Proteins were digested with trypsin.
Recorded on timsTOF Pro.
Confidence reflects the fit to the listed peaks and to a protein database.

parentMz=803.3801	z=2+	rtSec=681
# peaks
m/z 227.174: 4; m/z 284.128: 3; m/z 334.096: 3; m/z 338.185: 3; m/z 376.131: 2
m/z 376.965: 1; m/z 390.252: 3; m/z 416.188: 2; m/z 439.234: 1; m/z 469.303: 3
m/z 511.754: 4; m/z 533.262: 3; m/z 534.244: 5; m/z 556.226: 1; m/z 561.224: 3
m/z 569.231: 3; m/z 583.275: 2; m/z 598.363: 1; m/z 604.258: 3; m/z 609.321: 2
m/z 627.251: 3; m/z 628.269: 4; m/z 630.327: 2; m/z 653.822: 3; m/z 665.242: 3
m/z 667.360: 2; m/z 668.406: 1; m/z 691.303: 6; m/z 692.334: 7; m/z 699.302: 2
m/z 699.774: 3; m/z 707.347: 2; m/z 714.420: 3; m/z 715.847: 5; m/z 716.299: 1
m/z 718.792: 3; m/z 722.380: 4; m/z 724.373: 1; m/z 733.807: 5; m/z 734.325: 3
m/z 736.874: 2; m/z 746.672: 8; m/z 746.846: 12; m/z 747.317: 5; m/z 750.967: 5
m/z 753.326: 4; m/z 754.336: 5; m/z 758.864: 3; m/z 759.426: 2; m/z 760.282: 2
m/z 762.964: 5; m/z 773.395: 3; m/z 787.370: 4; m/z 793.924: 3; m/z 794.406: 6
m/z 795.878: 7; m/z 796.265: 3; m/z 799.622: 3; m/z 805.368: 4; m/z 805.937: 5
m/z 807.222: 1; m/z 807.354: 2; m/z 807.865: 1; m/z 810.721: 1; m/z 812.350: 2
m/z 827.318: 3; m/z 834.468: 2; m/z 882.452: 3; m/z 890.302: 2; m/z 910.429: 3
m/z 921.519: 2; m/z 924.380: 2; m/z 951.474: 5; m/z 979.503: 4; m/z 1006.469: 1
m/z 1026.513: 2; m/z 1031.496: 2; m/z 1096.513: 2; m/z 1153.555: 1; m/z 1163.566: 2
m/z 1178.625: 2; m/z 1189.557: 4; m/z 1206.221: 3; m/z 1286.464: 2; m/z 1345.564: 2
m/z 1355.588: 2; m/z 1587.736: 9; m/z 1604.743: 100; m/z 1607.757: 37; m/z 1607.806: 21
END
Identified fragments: 338.185 b3; 439.234 y3; 556.226 b5; 627.251 b6; 746.846 y13^2+; 794.406 y6; 812.350 b8; 979.503 y8; 1153.555 y10; 1355.588 y12
Best candidate: IHSDCAANQQVTYR, probability 0.50
Precursor neutral mass: 1604.746 Da